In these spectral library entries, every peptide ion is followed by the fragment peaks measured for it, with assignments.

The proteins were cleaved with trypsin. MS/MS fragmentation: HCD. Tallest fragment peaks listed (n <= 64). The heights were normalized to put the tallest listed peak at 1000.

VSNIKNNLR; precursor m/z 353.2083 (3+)
mz[112.4631]=68
mz[120.0808]=121
mz[125.3316]=69
mz[129.1017]=538
mz[130.0863]=141
mz[147.1125]=111
mz[157.0602]=112
mz[159.1121]=162 <a2>
mz[167.0811]=136
mz[175.1195]=93 <y1>
mz[196.9608]=343
mz[200.1390]=216
mz[202.0811]=536
mz[212.9286]=86
mz[229.9313]=91
mz[257.5857]=71
mz[273.9261]=561
mz[274.9270]=1000
mz[274.9887]=150
mz[275.9211]=596
mz[284.1969]=111
mz[288.2040]=84 <y2>
mz[314.6347]=98
mz[333.1781]=106
mz[379.2390]=132 <y6++>
mz[402.2450]=100 <y3>
mz[416.2489]=99
mz[471.2650]=146 <y8-NH3++>
mz[479.7744]=186 <y8++>
mz[516.2861]=689 <y4>
mz[627.3426]=85
mz[644.3793]=621 <y5>
mz[650.0214]=74
mz[732.7786]=76
mz[757.4707]=198 <y6>
mz[938.5901]=79
Confidence: 99%